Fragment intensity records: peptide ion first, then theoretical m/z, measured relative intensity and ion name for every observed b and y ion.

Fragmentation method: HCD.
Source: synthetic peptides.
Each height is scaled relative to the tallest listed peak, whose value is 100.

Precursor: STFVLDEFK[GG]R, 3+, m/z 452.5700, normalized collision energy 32
175.119 (22) (y1)
189.087 (40) (b2)
336.155 (12) (b3)
417.257 (17) (y2)
435.224 (5) (b4)
461.243 (11) (y6++)
510.777 (3) (y7++)
564.325 (40) (y3)
693.368 (42) (y4)
792.377 (3) (b7)
808.395 (100) (y5)
921.479 (98) (y6)
1020.547 (11) (y7)

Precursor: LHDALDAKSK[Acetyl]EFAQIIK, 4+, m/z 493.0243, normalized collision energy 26
147.113 (32) (y1)
219.111 (2) (b4++)
251.150 (19) (b2)
251.173 (2) (y4++)
260.197 (25) (y2)
286.692 (5) (y5++)
333.166 (6) (b6++)
360.226 (9) (y6++)
366.177 (14) (b3)
373.281 (19) (y3)
417.551 (8) (b11+++)
437.214 (62) (b4)
466.574 (3) (b12+++)
490.253 (2) (b13+++)
501.340 (45) (y4)
550.298 (28) (b5)
561.301 (38) (b10++)
572.377 (68) (y5)
617.364 (10) (y10++)
625.822 (100) (b11++)
652.882 (22) (y11++)
665.325 (21) (b6)
699.357 (28) (b12++)
710.396 (54) (y12++)
719.445 (37) (y6)
734.875 (8) (b13++)
736.362 (14) (b7)
766.938 (2) (y13++)
798.904 (16) (b14++)
848.488 (7) (y7)
864.457 (2) (b8)
1105.625 (3) (y9)

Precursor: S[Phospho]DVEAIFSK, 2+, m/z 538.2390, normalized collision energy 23
147.113 (6) (y1)
234.145 (12) (y2)
283.033 (4) (b2)
381.213 (31) (y3)
382.101 (21) (b3)
397.226 (15) (y7++)
494.297 (18) (y4)
511.144 (4) (b4)
565.334 (45) (y5)
582.181 (5) (b5)
694.377 (100) (y6)
695.265 (2) (b6)
793.445 (18) (y7)
908.472 (5) (y8)

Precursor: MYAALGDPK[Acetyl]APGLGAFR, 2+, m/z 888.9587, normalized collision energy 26
175.119 (4) (y1)
295.111 (3) (b2)
366.148 (24) (b3)
437.185 (15) (b4)
450.246 (3) (y4)
528.303 (15) (y10++)
550.269 (5) (b5)
607.291 (3) (b6)
706.388 (4) (y14++)
717.404 (46) (y7)
722.318 (15) (b7)
788.441 (11) (y8)
958.547 (3) (y9)
989.476 (5) (b9)
1055.600 (100) (y10)
1060.513 (11) (b10)
1170.627 (15) (y11)
1227.648 (57) (y12)
1340.732 (16) (y13)
1482.806 (4) (y15)

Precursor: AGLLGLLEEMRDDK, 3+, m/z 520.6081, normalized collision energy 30
129.066 (4) (b2)
147.113 (6) (y1)
242.150 (33) (b3)
262.140 (17) (y2)
355.234 (2) (b4)
461.700 (4) (y7++)
518.242 (21) (y8++)
533.268 (2) (y4)
574.784 (13) (y9++)
603.295 (100) (y10++)
659.837 (63) (y11++)
664.308 (5) (y5)
716.379 (7) (y12++)
744.890 (15) (y13++)
793.351 (12) (y6)
922.393 (21) (y7)
1035.478 (14) (y8)
1205.583 (4) (y10)

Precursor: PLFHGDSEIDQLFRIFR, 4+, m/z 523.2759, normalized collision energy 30
175.119 (9) (y1)
211.144 (11) (b2)
248.139 (22) (b4++)
276.650 (7) (b5++)
334.164 (37) (b6++)
358.213 (5) (b3)
369.724 (3) (y5++)
377.680 (14) (b7++)
426.266 (4) (y6++)
442.201 (23) (b8++)
490.295 (65) (y7++)
495.271 (6) (b4)
547.809 (100) (y8++)
556.256 (10) (b10++)
578.297 (48) (y14+++)
604.351 (82) (y9++)
627.320 (42) (y15+++)
665.015 (68) (y16+++)
667.320 (8) (b6)
668.872 (27) (y10++)
712.388 (62) (y11++)
754.352 (7) (b7)
769.902 (23) (y12++)
798.412 (82) (y13++)
866.942 (13) (y14++)
883.394 (29) (b8)

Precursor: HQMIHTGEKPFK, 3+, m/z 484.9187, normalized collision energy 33
147.113 (52) (y1)
266.125 (50) (b2)
294.181 (18) (y2)
324.158 (60) (b5++)
374.682 (18) (b6++)
391.234 (77) (y3)
397.165 (45) (b3)
403.192 (5) (b7++)
403.724 (14) (y7++)
467.714 (13) (b8++)
472.253 (22) (y8++)
510.249 (100) (b4)
519.329 (19) (y4)
528.795 (4) (y9++)
531.761 (17) (b9++)
580.287 (8) (b10++)
594.316 (12) (y10++)
647.308 (15) (b5)
648.372 (16) (y5)
653.822 (15) (b11++)
658.345 (13) (y11++)
705.393 (42) (y6)
748.356 (2) (b6)
805.377 (2) (b7)
806.441 (59) (y7)
934.420 (6) (b8)
943.500 (11) (y8)
1056.584 (3) (y9)
1062.515 (3) (b9)

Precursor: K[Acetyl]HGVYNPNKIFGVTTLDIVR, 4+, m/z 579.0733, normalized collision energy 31
175.119 (9) (y1)
274.187 (9) (y2)
308.172 (23) (b2)
371.188 (1) (b6++)
387.271 (30) (y3)
464.262 (13) (b4)
502.298 (100) (y4)
533.288 (4) (b14+++)
540.783 (4) (b9++)
597.325 (9) (b10++)
615.382 (57) (y5)
627.325 (19) (b5)
670.859 (6) (b11++)
699.370 (28) (b12++)
716.430 (41) (y6)
741.368 (48) (b6)
748.904 (17) (b13++)
799.428 (5) (b14++)
817.478 (21) (y7)
849.952 (2) (b15++)
952.464 (11) (b8)
1080.558 (2) (b9)

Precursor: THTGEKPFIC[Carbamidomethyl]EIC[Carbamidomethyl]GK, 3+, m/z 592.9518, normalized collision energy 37
147.113 (12) (y1)
204.134 (21) (y2)
239.114 (100) (b2)
340.162 (10) (b3)
364.165 (50) (y3)
383.665 (1) (y6++)
397.183 (2) (b4)
449.725 (2) (b8++)
477.249 (19) (y4)
526.226 (7) (b5)
562.267 (6) (y9++)
586.282 (1) (b10++)
606.292 (11) (y5)
626.315 (3) (y10++)
650.803 (2) (b11++)
654.321 (7) (b6)
719.347 (1) (y12++)
766.322 (34) (y6)
769.871 (5) (y13++)
879.406 (19) (y7)
898.442 (2) (b8)
1011.526 (1) (b9)
1026.475 (9) (y8)
1123.527 (30) (y9)

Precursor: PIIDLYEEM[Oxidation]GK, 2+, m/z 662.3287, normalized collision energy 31
147.113 (5) (y1)
204.134 (7) (y2)
211.144 (100) (b2)
324.228 (13) (b3)
351.170 (16) (y3)
439.255 (35) (b4)
480.212 (13) (y4)
552.339 (7) (b5)
609.255 (17) (y5)
715.403 (2) (b6)
772.318 (29) (y6)
844.445 (2) (b7)
885.402 (21) (y7)
1000.429 (41) (y8)
1113.513 (65) (y9)
1226.597 (11) (y10)

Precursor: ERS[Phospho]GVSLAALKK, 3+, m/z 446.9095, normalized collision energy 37
147.113 (22) (y1)
230.168 (5) (y4++)
265.687 (9) (y5++)
275.208 (69) (y2)
286.151 (14) (b2)
322.229 (1) (y6++)
348.639 (2) (b6++)
365.745 (2) (y7++)
388.292 (32) (y3)
453.149 (7) (b3)
459.329 (61) (y4)
510.171 (2) (b4)
530.366 (100) (y5)
609.239 (19) (b5)
643.450 (14) (y6)
696.271 (7) (b6)
730.482 (15) (y7)
809.355 (2) (b7)
880.392 (1) (b8)